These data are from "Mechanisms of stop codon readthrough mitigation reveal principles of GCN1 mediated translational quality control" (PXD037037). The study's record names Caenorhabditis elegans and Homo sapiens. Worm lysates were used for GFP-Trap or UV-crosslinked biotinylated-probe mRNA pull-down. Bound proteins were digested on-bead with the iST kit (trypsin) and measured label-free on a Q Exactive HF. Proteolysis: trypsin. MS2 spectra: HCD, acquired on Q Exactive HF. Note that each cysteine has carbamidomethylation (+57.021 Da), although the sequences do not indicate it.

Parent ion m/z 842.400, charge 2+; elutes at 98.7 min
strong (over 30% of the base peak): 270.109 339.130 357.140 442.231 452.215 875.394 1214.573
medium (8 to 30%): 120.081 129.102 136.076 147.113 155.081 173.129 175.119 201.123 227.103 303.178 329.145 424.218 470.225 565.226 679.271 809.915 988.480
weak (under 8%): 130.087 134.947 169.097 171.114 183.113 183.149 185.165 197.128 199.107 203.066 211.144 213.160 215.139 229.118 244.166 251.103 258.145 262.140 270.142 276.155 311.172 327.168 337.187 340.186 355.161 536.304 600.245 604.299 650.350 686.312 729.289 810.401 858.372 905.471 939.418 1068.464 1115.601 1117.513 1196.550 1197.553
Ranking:
#1 PGDSIPELPVNCEEK [0.99]
Formula: C71H114N18O27S
Monoisotopic mass: 1682.7822 Da
Matched intensity: 79%
Bonds covered: 11 of 14
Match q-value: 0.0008
Taxon: Caenorhabditis elegans
Order not shown by the fragments: P1-G2, P9-V10, C12-E13
Peak labels: 129.102 [y1-H2O]; 130.087 [y1-NH3]; 147.113 [y1]; 155.081 [b2]; 173.129 [internal SI-CO]; 183.113 [internal SI-H2O]; 183.149 [internal IP-CO]; 197.128 [internal PV]; 199.107 [internal PE-CO]; 201.123 [internal SI]; 203.066 [internal DS]; 211.144 [internal IP]; 227.103 [internal PE]; 258.145 [y2-H2O]; 270.109 [b3]; 276.155 [y2]; 311.172 [internal PVN]; 329.145 [a4]; 339.130 [b4-H2O]; 340.186 [internal IPE]; 357.140 [b4]; 442.231 [a5]; 452.215 [b5-H2O]; 470.225 [b5]; 536.304 [internal PELPV]; 565.226 [y4]; 600.245 [internal PVNCE]; 650.350 [internal PELPVN]; 679.271 [y5]; 729.289 [internal PVNCEE]; 858.372 [y7-NH3]; 875.394 [y7]; 988.480 [y8]; 1117.513 [y9]; 1197.553 [y10-NH3]; 1214.573 [y10]